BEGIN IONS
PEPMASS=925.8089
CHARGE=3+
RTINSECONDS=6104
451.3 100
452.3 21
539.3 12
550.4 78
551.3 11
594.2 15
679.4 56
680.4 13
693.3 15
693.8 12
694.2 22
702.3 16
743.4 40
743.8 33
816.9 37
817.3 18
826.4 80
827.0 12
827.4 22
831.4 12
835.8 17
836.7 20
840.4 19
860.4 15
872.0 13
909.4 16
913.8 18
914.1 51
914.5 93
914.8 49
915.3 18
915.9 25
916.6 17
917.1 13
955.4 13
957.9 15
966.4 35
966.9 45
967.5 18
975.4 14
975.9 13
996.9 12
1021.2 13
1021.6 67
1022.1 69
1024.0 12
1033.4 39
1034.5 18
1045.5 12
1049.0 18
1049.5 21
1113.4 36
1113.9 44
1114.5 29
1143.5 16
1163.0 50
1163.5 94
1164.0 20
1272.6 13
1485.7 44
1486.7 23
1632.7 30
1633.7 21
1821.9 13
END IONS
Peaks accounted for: y1 at 451.3; b17++ at 1163.5; y4 at 826.4; y2 at 550.4; y3 at 679.4; b16++ at 1113.9; b10 at 1485.7; b10++ at 743.4; b6 at 1033.4; b11++ at 816.9; b14-H2O++ at 966.4; b11 at 1632.7; b10 isotope at 1486.7; b9++ at 694.2; b11 isotope at 1633.7; b15++ at 1049.5; y1 isotope at 452.3; b6 isotope at 1034.5; y7 at 1143.5; b3 at 702.3; b12++ at 860.4; b14++ at 975.4; y3 isotope at 680.4; y8-H2O at 1272.6; y12++ at 872.0; y5 at 955.4; b2 at 539.3; b4 at 831.4; y2 isotope at 551.3
Suggested sequence: [TMTpro]-AYYEN[Deamidated]SPQQVFSTEFEVK[TMTpro]
Match confidence: probable
Modified residues: a TMTpro tag on the N-terminus, deamidation on N5 and a TMTpro tag on K18
Chemical formula: C115[13C]14H189N23[15N]4O40
Calculated mass: 2774.3936 Da
Cleavages seen: 13 of 17
Precursor neutral mass: 2774.405 Da

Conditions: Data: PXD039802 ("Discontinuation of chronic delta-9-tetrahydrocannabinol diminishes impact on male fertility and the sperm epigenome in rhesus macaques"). In terms of species, the sample is from Macaca mulatta. Conditions of this sample: run type: fraction series; material: seminal fluid; mixed conditions: pre-THC, moderate THC, heavy THC and post-discontinuation samples plus pooled reference. Proteolysis: trypsin. MS/MS acquired on Orbitrap Fusion. Fragment masses are of low resolution, good to about 0.5 m/z.